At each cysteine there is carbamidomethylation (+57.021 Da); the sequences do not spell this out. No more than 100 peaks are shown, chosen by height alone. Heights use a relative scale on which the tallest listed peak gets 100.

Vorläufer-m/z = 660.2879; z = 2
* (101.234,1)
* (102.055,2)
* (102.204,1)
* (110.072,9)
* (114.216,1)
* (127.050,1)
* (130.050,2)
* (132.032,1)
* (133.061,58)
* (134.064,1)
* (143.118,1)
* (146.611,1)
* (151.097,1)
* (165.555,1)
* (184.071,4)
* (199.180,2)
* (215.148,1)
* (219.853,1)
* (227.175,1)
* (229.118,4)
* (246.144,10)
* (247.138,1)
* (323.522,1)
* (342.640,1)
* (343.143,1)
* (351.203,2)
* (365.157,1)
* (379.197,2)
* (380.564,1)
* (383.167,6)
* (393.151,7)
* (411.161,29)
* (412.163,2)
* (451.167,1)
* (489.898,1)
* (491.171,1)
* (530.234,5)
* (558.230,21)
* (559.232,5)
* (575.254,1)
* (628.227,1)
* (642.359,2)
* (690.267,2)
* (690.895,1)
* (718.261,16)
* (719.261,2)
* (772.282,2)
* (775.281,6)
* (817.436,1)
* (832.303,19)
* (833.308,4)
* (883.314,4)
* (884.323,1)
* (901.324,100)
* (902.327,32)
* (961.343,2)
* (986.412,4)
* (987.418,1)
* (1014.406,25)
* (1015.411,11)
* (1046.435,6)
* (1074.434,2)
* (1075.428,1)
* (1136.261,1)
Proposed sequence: unidentified

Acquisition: The sample originates from Mus musculus. The sample: material: ventral skin; extract: urea extraction. The measurements were made on Q Exactive.